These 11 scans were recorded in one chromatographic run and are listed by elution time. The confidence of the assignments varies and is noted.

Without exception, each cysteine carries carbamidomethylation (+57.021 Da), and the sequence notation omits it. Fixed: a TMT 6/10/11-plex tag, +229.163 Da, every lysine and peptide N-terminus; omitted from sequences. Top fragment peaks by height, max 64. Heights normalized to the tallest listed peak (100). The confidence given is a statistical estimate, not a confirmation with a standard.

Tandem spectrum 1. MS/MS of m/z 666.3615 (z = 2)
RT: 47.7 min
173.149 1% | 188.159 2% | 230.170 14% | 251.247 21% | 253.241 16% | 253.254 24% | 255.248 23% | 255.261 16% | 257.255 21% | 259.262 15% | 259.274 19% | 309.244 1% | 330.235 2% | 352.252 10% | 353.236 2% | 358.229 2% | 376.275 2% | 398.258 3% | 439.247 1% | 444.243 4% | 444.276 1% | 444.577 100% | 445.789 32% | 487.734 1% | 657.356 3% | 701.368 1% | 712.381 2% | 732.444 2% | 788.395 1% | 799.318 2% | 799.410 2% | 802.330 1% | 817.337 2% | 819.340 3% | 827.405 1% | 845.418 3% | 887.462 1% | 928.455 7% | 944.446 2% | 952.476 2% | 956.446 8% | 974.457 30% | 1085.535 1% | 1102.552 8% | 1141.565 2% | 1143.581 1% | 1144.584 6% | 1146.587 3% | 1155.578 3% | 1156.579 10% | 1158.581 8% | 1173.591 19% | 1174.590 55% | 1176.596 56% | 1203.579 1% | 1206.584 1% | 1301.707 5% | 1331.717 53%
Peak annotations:
y1 +K 376.28
y4 +SSE(+21.98) 701.37
y5 +S 788.40
y6 +V 887.46
b1 +Q 358.23
b7 956.45
a1 330.24
a7 928.46
prec-H2O++ 657.36
prec 1331.72
tag ion 230.17
Sequence: QSVSSSEK plus a sodium ion in place of a proton (+21.982 Da), site not determined (tentative, 40%); else something unlisted (tentative, 60%)

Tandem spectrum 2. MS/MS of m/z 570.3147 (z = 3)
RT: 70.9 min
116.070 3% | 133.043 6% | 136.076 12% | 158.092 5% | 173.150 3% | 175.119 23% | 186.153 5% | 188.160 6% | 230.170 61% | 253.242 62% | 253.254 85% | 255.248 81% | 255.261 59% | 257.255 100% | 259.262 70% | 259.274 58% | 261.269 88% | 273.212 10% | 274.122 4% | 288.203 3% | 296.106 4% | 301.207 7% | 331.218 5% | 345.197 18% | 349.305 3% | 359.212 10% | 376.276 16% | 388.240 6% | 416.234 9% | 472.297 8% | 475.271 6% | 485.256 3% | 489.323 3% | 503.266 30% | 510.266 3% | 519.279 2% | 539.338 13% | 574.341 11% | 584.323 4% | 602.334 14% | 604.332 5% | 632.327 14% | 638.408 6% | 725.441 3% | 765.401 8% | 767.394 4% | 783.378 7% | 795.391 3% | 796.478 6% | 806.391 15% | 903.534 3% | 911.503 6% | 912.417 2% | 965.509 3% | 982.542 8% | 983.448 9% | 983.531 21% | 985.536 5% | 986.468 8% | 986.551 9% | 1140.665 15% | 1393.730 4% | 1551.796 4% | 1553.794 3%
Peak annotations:
y1 +R 175.12
y2 +I 288.20
b1 +A 301.21
b3 +MS 519.28
b6 +ATN(+0.98) 806.39
y1-NH3 158.09
a1 273.21
tag ion 230.17
Sequence: AMSATN(+0.98)EKEIR (tentative, 50%); else something unlisted (tentative, 50%)

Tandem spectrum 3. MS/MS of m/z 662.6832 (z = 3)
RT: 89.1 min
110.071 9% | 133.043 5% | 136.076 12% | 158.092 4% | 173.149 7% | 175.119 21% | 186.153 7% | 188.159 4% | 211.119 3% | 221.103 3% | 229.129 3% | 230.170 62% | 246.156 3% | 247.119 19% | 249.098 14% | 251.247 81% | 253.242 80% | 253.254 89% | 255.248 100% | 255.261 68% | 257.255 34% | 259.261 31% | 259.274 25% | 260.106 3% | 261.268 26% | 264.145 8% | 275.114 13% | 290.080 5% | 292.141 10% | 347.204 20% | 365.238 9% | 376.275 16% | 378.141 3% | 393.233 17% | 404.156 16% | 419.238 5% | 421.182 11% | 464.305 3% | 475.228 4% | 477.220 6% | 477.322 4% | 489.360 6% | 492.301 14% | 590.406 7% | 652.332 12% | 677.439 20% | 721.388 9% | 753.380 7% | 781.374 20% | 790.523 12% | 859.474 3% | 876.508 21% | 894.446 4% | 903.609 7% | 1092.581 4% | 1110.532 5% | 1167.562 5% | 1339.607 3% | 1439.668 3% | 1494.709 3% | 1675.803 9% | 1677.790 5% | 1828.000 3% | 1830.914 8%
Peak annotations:
y6 876.51
y8 +TD 1092.58
b2 +VY 492.30
b3 +C 652.33
b4 +E 781.37
b5 +I 894.45
b7 +TD 1110.53
b8 +G 1167.56
y6-NH3 859.47
a2 464.31
a4 753.38
immonium C(cam) 133.04
immonium Y 136.08
tag ion 230.17
Sequence: VYCEITDGKGWTV (leaning, 65%); else something unlisted (doubtful, 35%)

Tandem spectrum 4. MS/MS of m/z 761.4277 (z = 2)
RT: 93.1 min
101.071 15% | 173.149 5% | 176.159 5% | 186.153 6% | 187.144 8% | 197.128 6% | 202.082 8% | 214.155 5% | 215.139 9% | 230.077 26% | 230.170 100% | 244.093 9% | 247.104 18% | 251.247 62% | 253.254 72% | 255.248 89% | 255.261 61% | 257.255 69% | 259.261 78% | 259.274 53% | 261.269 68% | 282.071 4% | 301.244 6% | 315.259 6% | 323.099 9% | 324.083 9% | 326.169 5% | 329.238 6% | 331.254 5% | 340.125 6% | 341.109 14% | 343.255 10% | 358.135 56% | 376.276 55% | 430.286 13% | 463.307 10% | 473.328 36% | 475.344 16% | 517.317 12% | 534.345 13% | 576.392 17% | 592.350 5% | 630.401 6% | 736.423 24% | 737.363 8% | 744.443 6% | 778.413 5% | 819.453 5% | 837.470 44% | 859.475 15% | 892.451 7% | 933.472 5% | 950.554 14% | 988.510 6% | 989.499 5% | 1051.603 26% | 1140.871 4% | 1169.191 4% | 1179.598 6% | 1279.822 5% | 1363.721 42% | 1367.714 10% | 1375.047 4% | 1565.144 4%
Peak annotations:
y1 +K 376.28
y2 +S 463.31
y3 +A 534.35
y5 +DE 778.41
y6 +N 892.45
y9 +SSI 1179.60
b1 +L 343.26
b2 +S 430.29
b3 +S 517.32
b4 +I 630.40
b5 +N 744.44
b6 +D 859.48
b7 +E 988.51
a1 315.26
tag ion 230.17
Sequence: LSSINDEASK (tentative, 40%); else something unlisted (tentative, 60%)

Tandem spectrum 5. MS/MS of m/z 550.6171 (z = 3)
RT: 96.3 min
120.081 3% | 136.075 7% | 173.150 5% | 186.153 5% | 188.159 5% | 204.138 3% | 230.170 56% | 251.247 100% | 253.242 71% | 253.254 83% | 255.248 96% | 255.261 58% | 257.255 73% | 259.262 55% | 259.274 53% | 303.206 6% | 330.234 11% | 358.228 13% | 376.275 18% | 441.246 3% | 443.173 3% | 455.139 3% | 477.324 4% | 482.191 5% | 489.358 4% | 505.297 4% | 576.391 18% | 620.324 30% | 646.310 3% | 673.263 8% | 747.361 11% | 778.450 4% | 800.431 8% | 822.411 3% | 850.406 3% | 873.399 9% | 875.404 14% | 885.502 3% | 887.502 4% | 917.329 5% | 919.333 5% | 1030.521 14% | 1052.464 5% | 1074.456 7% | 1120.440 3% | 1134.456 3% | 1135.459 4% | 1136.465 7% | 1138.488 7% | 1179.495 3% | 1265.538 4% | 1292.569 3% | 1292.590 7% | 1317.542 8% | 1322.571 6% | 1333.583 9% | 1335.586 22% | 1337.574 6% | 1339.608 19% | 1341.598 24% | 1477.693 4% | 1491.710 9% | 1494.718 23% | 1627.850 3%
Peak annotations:
y1 +K 376.28
y2 +L 489.36
y3 +S 576.39
y5 +SD 778.45
y7 +TE(+21.98) 1030.52
b1 +Q 358.23
b2 +F 505.30
b3 +D 620.32
b7 1074.46
a1 330.23
immonium F 120.08
tag ion 230.17
Sequence: QFDTESDSLK, carrying a sodium ion in place of a proton (+21.982 Da) at an undetermined site (tentative, 40%); else something unlisted (tentative, 60%)

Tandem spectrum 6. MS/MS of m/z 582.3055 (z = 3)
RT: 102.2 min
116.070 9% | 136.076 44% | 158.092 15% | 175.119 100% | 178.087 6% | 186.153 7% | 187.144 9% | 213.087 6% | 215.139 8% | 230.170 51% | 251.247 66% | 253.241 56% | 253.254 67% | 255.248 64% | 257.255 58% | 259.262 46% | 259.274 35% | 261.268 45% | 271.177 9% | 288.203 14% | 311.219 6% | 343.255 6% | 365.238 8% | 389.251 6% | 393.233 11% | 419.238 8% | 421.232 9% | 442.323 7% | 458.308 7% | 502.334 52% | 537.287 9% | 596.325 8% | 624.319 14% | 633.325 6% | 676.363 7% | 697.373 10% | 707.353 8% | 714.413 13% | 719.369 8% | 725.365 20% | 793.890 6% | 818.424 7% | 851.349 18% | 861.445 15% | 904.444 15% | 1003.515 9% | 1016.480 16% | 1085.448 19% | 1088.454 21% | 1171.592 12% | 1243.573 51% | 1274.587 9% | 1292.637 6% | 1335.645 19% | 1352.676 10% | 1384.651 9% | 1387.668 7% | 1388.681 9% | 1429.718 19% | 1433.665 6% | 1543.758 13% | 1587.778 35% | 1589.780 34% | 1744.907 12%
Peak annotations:
y1 +R 175.12
y2 +I 288.20
y3 +T 389.25
y4 +L 502.33
y12++ 633.33
y13 +S 1352.68
b1 +Y 393.23
b3 +SG 537.29
b4 +S 624.32
b5 +T 725.37
b10 1243.57
y1-NH3 158.09
y2-NH3 271.18
y6-NH3 719.37
y8-NH3 904.44
y9-NH3 1003.52
y13-NH3 1335.65
b5-H2O 707.35
a1 365.24
a4 596.33
a5 697.37
prec 1744.91
immonium Y 136.08
tag ion 230.17
Sequence: YSGSTVANPDLTIR with a sodium ion in place of a proton (+21.982 Da); the site is not settled (fairly confident, 90%)

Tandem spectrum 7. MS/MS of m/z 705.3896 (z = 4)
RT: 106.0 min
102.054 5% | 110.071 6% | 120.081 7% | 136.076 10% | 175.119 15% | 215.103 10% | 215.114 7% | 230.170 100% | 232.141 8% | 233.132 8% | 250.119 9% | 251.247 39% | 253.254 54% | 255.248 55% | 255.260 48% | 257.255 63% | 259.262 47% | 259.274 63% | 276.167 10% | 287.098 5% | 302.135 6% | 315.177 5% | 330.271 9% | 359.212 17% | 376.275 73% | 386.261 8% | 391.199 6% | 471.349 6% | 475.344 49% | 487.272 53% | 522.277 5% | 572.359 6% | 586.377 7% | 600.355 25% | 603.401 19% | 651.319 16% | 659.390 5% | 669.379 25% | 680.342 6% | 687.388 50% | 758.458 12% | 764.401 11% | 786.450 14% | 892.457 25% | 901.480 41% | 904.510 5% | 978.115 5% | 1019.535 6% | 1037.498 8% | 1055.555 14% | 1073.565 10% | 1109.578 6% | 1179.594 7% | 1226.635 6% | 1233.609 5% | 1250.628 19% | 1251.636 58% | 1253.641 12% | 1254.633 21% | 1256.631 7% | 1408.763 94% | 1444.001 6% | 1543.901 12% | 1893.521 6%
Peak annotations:
y1 +K 376.28
y2 +V 475.34
y3 +Q 603.40
b1 +E 359.21
b2 +Q 487.27
b3 +L 600.36
b4 +S 687.39
b5 +V 786.45
b6 +D 901.48
b8 +AT 1073.57
b10 +LK 1543.90
y3-NH3 586.38
b4-H2O 669.38
b8-H2O 1055.56
a3 572.36
a4 659.39
a5 758.46
int. N(+0.98)GN 287.10
int. SVD 302.14
immonium E 102.05
tag ion 230.17
Sequence: EQLSVDATLKQEN(+0.98)GNEQVK (leaning, 75%); else EQLSVDATLKQENGN(+0.98)EQVK (doubtful, 10%); else something unlisted (doubtful, 15%)

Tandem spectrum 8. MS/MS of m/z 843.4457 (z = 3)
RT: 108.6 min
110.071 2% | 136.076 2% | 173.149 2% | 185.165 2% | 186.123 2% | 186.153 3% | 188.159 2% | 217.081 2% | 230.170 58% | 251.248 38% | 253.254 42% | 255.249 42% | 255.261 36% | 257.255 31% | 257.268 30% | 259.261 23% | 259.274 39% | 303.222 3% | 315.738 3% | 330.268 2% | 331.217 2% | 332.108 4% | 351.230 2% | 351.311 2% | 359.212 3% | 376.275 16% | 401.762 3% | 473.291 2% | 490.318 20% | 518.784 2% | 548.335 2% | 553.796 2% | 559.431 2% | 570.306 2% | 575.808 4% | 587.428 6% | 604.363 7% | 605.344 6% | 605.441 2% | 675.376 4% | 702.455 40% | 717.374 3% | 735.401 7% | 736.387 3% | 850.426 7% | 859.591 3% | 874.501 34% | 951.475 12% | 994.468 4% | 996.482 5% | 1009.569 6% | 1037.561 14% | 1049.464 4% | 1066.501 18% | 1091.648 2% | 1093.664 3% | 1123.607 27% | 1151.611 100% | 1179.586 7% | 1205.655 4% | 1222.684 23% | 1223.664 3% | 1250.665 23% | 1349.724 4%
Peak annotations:
y1 +K 376.28
y2 +N 490.32
y3 +N 604.36
y4 +M 735.40
y5 +D 850.43
y6 +T 951.48
y7 +N(+0.98) 1066.50
y8 +I 1179.59
b1 +K 587.43
b2 +N(+0.98) 702.46
b4 +GD 874.50
b5 +Y 1037.56
b6 +N 1151.61
b8++ +VV 675.38
y2-NH3 473.29
a1 559.43
a5 1009.57
a6 1123.61
int. N(+0.98)T 217.08
int. N(+0.98)TD 332.11
immonium Y 136.08
tag ion 230.17
Sequence: KN(+0.98)GDYNVVIN(+0.98)TDMNNK (confident, 98%)
Modified residues: deamidation on N2 and deamidation on N10; Chemical formula: C100[13C]12H181N24[15N]3O36S; Monoisotopic mass: 2527.3197 Da; Matched intensity: 48%; Cleavages seen: 13 of 15

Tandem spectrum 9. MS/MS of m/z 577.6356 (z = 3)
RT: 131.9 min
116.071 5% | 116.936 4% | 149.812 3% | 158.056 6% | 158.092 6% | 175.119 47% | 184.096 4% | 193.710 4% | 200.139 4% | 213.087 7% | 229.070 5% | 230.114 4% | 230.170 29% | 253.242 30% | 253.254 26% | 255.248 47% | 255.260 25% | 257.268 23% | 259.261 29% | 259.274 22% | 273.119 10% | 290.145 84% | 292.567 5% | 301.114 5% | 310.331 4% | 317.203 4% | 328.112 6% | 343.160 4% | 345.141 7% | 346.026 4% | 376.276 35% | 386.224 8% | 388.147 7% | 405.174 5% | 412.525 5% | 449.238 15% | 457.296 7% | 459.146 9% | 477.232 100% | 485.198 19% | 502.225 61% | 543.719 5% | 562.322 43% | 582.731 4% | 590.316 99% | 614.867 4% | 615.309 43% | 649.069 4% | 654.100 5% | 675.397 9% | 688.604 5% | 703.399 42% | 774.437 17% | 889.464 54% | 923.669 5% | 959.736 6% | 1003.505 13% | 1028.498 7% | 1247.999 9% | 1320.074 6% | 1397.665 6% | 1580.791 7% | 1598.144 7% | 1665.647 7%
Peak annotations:
y1 +R 175.12
y2 +D 290.15
y3 +D 405.17
y4 +P 502.23
y5 +L 615.31
y9 1028.50
b1 +S 317.20
b2 +C 477.23
b3 +L 590.32
b4 +L 703.40
b5 +A 774.44
b6 +D 889.46
b7 +N 1003.51
y1-NH3 158.09
y2-NH3 273.12
y3-NH3 388.15
y4-NH3 485.20
y12-NH3 1397.67
a2 449.24
a3 562.32
int. PD 213.09
int. ADN 301.11
int. PDD 328.11
int. DNI 343.16
tag ion 230.17
Sequence: SCLLADNILPDDR (confident, 99%)
Modified residues: only the fixed ones; Chemical formula: C70[13C]4H124N19[15N]O25S; Monoisotopic mass: 1729.8872 Da; Matched intensity: 64%; Cleavages seen: 12 of 12; Cleavage: one end was not made by the enzyme

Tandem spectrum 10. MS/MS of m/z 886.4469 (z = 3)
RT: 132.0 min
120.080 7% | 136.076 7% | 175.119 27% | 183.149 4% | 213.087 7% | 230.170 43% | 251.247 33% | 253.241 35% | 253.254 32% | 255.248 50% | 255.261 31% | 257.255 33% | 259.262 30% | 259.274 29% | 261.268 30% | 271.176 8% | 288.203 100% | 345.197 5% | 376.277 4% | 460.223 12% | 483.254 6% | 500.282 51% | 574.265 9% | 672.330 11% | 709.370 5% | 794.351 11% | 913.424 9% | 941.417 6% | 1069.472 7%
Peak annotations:
y1 +R 175.12
y2 +I 288.20
y4 +PD 500.28
y6 +GD 672.33
b1 +D 345.20
b2 +D 460.22
b4 +GG 574.27
b6 +YG 794.35
b7 +F 941.42
b8 +Q 1069.47
y2-NH3 271.18
y4-NH3 483.25
a7 913.42
int. DP 213.09
immonium F 120.08
immonium Y 136.08
tag ion 230.17
Sequence: DDGGYGFQFSKPIN(+0.98)GDPDIR (fairly confident, 85%); else something unlisted (doubtful, 15%)
Modified residues: deamidation on N14; Chemical formula: C113[13C]8H179N27[15N]2O38; Monoisotopic mass: 2656.3175 Da; Matched intensity: 51%; Cleavages seen: 10 of 19

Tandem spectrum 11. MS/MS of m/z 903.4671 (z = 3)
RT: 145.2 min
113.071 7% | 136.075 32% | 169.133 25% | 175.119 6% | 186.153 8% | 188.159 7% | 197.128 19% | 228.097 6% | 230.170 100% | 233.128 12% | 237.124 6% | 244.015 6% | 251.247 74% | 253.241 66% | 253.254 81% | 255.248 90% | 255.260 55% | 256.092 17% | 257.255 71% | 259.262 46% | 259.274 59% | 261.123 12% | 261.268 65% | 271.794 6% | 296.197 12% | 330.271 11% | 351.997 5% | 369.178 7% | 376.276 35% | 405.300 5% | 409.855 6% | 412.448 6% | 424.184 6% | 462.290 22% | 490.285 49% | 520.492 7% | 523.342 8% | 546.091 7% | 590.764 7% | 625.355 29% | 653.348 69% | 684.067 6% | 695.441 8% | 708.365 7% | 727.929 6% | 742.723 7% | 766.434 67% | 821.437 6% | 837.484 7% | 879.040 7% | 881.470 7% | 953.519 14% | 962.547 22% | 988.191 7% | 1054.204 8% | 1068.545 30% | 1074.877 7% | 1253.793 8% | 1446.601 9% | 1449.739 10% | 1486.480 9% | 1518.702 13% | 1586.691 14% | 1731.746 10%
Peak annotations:
y1 +K 376.28
y3 +YR 695.44
y5 +EE 953.52
y6 +D 1068.55
y10 1518.70
b2 +PY 490.29
b3 +Y 653.35
b4 +L 766.43
b6 +PV 962.55
a2 462.29
a3 625.36
int. PVV 296.20
immonium Y 136.08
tag ion 230.17
Sequence: PYYLPVVEATYDDEEYRK (confident, 99%)
Modified residues: only the fixed ones; Chemical formula: C120[13C]8H188N24[15N]2O38; Monoisotopic mass: 2707.3787 Da; Matched intensity: 34%; Cleavages seen: 9 of 17

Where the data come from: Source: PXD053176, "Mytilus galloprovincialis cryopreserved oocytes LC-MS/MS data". Source species: Mytilus galloprovincialis. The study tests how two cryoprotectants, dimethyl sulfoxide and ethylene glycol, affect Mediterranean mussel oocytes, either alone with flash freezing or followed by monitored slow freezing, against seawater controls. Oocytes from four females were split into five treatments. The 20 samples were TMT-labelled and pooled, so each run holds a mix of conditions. Recorded for this sample: material: oocytes; multiplexed conditions: seawater control, DMSO 1.5 M, ethylene glycol 1.5 M, each cryoprotectant with flash freezing or monitored slow freezing; fraction: 3. The protein sample was treated with trypsin for digestion. Mass spectrometer: LTQ Orbitrap Elite.